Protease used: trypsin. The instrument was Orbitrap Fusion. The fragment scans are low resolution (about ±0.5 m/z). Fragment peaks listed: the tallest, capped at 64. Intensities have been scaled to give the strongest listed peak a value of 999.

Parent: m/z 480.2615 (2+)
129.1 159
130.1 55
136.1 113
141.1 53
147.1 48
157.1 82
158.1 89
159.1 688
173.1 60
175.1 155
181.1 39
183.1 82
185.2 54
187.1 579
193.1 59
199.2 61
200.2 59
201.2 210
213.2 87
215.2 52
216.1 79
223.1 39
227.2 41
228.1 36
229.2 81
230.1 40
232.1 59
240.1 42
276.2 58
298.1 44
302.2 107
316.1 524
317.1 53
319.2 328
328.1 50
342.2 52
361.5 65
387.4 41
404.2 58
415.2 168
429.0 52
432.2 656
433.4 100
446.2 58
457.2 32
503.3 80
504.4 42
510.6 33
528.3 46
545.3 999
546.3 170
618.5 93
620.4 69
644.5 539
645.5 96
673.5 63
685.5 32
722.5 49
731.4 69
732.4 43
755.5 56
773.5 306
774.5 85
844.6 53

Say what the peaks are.
y1 175.1; y2 232.1; y3 319.2; y4 432.2; y5 545.3; y6 644.5; y7 773.5; y8 844.6; b2 187.1; b3 316.1; b4 415.2; b5 528.3; y1-H2O 157.1; y1-NH3 158.1; y2-NH3 215.2; y3-NH3 302.2; y7-H2O 755.5; b3-H2O 298.1; a2 159.1; y4 13C 433.4; y5 13C 546.3; y6 13C 645.5; y7 13C 774.5

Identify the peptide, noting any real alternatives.
DAEVLISGR (0.99)

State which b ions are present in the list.
b2, b3, b4 and b5.

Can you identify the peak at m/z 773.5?
The ion observed at m/z 773.5 is y7. It represents the last 7 residues (EVLISGR), charge 1+.

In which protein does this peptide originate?
2-nitropropane dioxygenase NPD (MSMEI_5048, I7G701), residues 310 to 318.